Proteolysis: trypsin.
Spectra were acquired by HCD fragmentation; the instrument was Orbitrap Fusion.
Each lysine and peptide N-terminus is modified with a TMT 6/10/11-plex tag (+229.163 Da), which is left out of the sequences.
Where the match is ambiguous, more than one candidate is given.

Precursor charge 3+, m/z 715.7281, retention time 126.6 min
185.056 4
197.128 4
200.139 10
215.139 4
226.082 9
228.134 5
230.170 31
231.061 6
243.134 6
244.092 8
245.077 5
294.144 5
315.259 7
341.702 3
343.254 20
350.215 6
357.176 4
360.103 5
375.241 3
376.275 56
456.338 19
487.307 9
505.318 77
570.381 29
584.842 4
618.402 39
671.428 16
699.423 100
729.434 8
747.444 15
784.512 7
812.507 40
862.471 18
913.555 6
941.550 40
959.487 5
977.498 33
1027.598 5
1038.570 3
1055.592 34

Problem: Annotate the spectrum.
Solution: 200.139 (int LN-CO); 215.139 (int EL-CO); 226.082 (int NE-H2O); 228.134 (int LN); 230.170 (whole tag); 231.061 (int DD); 243.134 (int EL); 244.092 (int NE); 245.077 (int DE); 315.259 (a(1)); 343.254 (b(1)); 357.176 (int LNE); 360.103 (int DDE); 376.275 (y(1)); 456.338 (b(2)); 487.307 (y(2)-H2O); 505.318 (y(2)); 570.381 (b(3)); 618.402 (y(3)); 671.428 (a(4)); 699.423 (b(4)); 729.434 (y(4)-H2O); 747.444 (y(4)); 784.512 (a(5)); 812.507 (b(5)); 862.471 (y(5)); 913.555 (a(6)); 941.550 (b(6)); 959.487 (y(6)-H2O); 977.498 (y(6)); 1027.598 (a(7)); 1038.570 (b(7)-NH3); 1055.592 (b(7))

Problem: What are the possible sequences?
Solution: {"ILNELENIDDELEK": "99%"}

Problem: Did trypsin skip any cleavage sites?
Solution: Zero missed sites.

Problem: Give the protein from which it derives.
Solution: Hulk, isoform F (hlk, E1JGY6), residues 626 to 639.

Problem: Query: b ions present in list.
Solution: b1, b2, b3, b4, b5, b6 and b7.

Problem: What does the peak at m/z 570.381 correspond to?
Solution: mz=570.381; ion=b(3); description=the first 3 residues (ILN), charge 1+